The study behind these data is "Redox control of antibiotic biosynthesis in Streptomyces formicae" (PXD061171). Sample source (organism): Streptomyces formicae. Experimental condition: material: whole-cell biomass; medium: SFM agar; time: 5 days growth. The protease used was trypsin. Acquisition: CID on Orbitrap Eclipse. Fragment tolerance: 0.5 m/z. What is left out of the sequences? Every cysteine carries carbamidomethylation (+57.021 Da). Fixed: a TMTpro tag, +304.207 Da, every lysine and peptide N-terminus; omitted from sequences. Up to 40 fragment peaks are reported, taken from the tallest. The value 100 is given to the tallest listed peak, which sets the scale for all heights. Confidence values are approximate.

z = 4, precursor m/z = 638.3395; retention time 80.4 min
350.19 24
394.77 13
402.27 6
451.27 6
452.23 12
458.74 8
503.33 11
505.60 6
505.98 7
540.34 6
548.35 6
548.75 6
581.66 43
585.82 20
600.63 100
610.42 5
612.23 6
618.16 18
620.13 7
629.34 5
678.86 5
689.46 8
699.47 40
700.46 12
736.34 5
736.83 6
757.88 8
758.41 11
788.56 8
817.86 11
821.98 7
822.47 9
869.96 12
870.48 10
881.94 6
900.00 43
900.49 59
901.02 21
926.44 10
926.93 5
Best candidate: VIN[Deamidated]GVQYDSPTSDGLPVTGIGR (fairly high)
Monoisotopic mass: 2549.3298 Da; Precursor mass error: -0.3 ppm; Cleavages seen: 9 of 21; Protein match: Neutral metalloproteinase (KY5_5586c, A0A291QGJ2); Position in protein: 476-497; Taxon: Streptomyces formicae; Order taken from the database: V1-G4, S9-G14, P16-V17, G19-R22
Labelled peaks:
402.27: y4
503.33: y5
699.47: y7
350.19: y7(2+)
678.86: y14(2+)
736.34: y15(2+)
817.86: y16(2+)
881.94: y17(2+)
689.46: b4
788.56: b5
394.77: b5(2+)
869.96: b14(2+)
926.44: b15(2+)
700.46: y7 M+1